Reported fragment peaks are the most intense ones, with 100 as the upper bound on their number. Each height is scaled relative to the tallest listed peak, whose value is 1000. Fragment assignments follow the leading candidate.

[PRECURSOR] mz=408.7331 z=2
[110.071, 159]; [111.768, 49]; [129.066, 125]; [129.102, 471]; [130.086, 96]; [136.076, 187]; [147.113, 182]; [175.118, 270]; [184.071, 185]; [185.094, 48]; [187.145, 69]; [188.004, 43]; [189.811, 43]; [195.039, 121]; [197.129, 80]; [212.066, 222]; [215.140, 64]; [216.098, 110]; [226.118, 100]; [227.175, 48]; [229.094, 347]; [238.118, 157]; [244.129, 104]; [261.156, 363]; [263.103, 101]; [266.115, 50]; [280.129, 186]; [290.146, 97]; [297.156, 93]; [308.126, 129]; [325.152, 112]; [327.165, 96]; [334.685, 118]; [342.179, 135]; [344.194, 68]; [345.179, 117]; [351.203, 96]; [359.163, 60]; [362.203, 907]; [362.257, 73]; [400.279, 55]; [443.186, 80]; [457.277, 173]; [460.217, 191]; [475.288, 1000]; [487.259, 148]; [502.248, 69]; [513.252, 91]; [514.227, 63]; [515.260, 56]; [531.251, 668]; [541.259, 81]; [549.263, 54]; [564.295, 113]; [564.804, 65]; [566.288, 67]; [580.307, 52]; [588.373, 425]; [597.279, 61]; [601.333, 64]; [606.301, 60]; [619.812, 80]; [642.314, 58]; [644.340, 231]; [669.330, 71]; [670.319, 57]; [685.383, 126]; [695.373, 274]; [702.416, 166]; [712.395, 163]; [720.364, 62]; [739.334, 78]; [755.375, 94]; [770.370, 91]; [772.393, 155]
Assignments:
ion	m/z
y1-H2O	129.102
y1-NH3	130.086
y1	147.113
b2-NH3	212.066
b2	229.094
y2-NH3	244.129
y2	261.156
b3-NH3	325.152
b3	342.179
y3-H2O	344.194
y3-NH3	345.179
y3	362.203
y4-H2O	457.277
y4	475.288
y5	588.373
y6-NH3	685.383
y6	702.416
Leading candidate: NNLLTNK (0.99)
PTMs: none; Mass error: +1.9 ppm; Explained intensity: 44%; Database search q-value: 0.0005; From protein: Guanine deaminase (Gda, Q9WTT6); Location: 268-274

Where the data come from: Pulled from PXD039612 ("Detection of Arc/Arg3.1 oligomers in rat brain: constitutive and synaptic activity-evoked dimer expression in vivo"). This sample is of Rattus norvegicus origin. Proteins were cut into peptides with trypsin. Acquisition: HCD on Orbitrap Exploris 480.